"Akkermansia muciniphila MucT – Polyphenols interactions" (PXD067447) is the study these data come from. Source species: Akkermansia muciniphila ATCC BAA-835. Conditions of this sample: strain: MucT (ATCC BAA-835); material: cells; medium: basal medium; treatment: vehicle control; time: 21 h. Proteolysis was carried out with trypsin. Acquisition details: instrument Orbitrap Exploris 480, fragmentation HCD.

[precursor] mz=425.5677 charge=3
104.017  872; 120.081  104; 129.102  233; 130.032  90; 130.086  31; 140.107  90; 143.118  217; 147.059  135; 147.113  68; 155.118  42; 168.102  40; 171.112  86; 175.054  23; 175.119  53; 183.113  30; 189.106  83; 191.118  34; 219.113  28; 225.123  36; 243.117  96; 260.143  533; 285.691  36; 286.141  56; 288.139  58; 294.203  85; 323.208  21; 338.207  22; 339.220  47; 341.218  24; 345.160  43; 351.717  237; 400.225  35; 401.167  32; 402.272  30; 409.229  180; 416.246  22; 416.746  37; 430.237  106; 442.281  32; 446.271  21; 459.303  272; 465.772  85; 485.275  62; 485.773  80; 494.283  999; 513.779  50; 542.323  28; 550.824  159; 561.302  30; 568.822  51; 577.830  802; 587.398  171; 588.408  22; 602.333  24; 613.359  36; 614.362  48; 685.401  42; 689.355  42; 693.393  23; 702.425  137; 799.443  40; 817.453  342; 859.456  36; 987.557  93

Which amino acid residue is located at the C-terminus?
Residue: lysine (K).

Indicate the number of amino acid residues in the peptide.
The peptide is 11 residues long.

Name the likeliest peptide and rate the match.
  C[+71.0371]IGIDDKGRVK | 90%

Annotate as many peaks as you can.
129.102 y1-H2O
130.086 y1-NH3
143.118 internal IG-CO
147.059 a1
147.113 y1
171.112 internal IG
260.143 a2
285.691 y5-NH3++
286.141 internal GID
288.139 b2
294.203 y5++
345.160 b3
351.717 y6++
400.225 y7-H2O++
401.167 internal GIDD
409.229 y7++
442.281 y4-NH3
459.303 y4
465.772 y8++
485.275 y9-H2O++
485.773 y9-NH3++
494.283 y9++
550.824 y10++
587.398 y5
685.401 y6-NH3
702.425 y6
799.443 y7-H2O
817.453 y7
987.557 y9

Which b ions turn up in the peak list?
b2 and b3.

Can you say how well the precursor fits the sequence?
The calculated value is m/z 425.5677, and the resulting error is 0.0 ppm.